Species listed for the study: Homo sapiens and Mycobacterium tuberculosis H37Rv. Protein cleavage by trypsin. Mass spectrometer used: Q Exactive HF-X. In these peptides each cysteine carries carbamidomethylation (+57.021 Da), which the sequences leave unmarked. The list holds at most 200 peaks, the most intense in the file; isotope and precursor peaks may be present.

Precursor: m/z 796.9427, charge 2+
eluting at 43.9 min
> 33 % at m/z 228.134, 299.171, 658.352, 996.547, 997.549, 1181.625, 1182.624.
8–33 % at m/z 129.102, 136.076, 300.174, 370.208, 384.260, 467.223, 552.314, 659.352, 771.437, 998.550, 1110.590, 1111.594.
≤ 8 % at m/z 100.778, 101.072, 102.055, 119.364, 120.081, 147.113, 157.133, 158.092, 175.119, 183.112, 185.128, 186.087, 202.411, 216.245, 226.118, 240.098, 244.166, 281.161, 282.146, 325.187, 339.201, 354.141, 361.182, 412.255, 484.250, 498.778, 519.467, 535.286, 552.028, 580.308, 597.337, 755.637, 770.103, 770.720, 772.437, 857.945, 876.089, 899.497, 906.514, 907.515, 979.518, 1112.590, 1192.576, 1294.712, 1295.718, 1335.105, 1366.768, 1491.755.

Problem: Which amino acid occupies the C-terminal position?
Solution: It is arginine (R).

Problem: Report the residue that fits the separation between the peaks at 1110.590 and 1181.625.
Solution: The interval measures 71.035 and matches alanine (A), residue mass 71.037.

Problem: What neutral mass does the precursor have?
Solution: Computed: 1591.871 Da. Method: (m/z − 1.00728) × 2.

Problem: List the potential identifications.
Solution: INAIANPQLPTVGER
Reliability: 0.99

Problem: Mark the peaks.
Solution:
996.547  y9
299.171  b3
997.549  y9 M+1
1181.625  y11
658.352  y6
1182.624  y11 M+1
228.134  b2
1110.590  y10
1111.594  y10 M+1
370.208  internal-NAIA
659.352  y6 M+1
998.550  y9 M+2
300.174  b3 M+1
771.437  y7
384.260  a4
186.087  internal-NA
498.778  y9 2+
175.119  y1
580.308  b6-NH3
185.128  internal-AI
1294.712  y12
339.201  internal-PQL
1295.718  y12 M+1
226.118  internal-PQ
1112.590  y10 M+2
412.255  b4
597.337  b6
899.497  y8
282.146  b3-NH3
361.182  y3
157.133  internal-AI-CO
102.055  imm E
772.437  y7 M+1
101.072  imm Q
158.092  y1-NH3
979.518  y9-NH3
281.161  b3-H2O

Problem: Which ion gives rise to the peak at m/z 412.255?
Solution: Identity of m/z 412.255: b4 - the first 4 residues (INAI), charge 1+.